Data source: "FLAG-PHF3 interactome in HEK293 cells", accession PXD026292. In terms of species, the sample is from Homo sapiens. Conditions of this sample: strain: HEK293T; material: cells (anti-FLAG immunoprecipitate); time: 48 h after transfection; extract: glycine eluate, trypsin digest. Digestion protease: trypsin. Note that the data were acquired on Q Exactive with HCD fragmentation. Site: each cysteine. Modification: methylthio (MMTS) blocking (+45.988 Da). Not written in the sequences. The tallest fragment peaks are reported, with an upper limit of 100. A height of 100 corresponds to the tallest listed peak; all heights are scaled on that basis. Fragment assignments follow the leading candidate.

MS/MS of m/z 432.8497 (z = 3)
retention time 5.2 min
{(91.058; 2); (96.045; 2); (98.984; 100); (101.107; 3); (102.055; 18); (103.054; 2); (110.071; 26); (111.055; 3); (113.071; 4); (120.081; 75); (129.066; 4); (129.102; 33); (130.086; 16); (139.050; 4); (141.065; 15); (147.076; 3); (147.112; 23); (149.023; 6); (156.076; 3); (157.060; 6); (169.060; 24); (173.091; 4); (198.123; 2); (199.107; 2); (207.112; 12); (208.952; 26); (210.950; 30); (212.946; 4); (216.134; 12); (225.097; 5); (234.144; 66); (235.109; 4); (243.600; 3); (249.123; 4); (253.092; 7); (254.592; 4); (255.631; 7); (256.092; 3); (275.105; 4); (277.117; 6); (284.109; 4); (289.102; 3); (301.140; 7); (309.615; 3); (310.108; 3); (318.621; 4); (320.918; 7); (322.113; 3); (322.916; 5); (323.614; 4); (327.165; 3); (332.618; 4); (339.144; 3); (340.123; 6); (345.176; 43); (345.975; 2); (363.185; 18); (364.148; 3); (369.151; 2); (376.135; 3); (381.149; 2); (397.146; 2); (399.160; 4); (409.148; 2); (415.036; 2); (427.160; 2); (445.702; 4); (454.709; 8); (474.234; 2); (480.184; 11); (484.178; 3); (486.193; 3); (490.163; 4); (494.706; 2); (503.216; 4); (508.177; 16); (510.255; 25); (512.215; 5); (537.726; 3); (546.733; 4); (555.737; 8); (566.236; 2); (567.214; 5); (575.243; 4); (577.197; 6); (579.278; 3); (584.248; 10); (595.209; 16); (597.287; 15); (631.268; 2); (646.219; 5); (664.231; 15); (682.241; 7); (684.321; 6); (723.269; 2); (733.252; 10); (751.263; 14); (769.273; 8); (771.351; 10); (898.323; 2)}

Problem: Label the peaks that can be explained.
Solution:
- Imm-F, 120.081
- y2, 234.144
- y3-H2O, 345.176
- y1-H2O, 129.102
- Imm-H, 110.071
- y4, 510.255
- b2-H2O, 169.060
- y1, 147.112
- y3, 363.185
- a1, 102.055
- b5-H2O, 508.177
- y1-NH3, 130.086
- b6-H2O, 595.209
- y5, 597.287
- y2-H2O, 216.134
- int. SF-CO, 207.112
- y7, 771.351
- y11++, 584.248
- b8-H2O, 769.273
- y8++, 454.709
- y10++, 555.737
- y4++, 255.631
- b7-H2O, 682.241
- int. DH, 253.092
- y6, 684.321
- int. SDH, 340.123
- int. FE, 277.117
- int. HS, 225.097
- int. SF, 235.109
- y11-H2O++, 575.243
- y10-H2O++, 546.733
- y8-H2O++, 445.702
- int. FE-CO, 249.123
- y9-H2O++, 503.216
- int. HSSS, 399.160
- y3-H2O++, 173.091
- b5-H2O++, 254.592
- y5-H2O, 579.278
- b3-H2O, 256.092
- Imm-K, 101.107
- int. SDH-H2O, 322.113
- int. SFE, 364.148
- int. GSDH, 397.146

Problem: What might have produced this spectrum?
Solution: {"EGSDHSSSFESK": "99%"}

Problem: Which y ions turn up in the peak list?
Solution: y1, y2, y3, y4, y5, y6, y7, y8, y10 and y11.

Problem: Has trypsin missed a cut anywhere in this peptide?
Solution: Missed sites: 0.

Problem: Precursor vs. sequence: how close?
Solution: The theoretical value, m/z 432.8495, yields a relative error of +0.5 ppm.